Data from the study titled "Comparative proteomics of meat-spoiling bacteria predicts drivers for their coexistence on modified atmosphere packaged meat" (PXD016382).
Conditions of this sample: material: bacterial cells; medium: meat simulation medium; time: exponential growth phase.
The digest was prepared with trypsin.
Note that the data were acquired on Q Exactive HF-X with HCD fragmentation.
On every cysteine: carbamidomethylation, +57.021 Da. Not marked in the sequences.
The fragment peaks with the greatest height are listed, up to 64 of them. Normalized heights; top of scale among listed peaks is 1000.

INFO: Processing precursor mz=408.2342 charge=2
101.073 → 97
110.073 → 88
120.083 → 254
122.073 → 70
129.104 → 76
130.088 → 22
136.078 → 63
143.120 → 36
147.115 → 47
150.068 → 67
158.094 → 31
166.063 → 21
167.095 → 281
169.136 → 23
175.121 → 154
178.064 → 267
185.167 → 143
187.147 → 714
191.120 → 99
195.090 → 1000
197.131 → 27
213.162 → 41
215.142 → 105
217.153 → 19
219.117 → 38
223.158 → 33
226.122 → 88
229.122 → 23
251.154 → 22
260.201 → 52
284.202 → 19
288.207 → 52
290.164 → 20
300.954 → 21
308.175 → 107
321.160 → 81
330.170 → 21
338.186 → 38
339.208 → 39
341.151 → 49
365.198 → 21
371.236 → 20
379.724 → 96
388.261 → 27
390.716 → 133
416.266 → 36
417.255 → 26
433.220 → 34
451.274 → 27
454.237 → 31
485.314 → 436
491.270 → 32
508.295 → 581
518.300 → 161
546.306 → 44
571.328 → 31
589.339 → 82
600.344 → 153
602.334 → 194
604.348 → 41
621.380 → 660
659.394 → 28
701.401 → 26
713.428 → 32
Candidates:
1. HIGIYGR | 60%
Precursor neutral mass: 814.454 Da
Assigned peaks:
| m/z | ion |
|---|---|
| 175.121 | y1 |
| 508.295 | y4 |
| 251.154 | b2 |
| 308.175 | b3 |
| 158.094 | y1-17 |
| 491.270 | y4-17 |
| 290.164 | b3-18 |
| 223.158 | a2 |
| 110.073 | immonium H |
| 136.078 | immonium Y |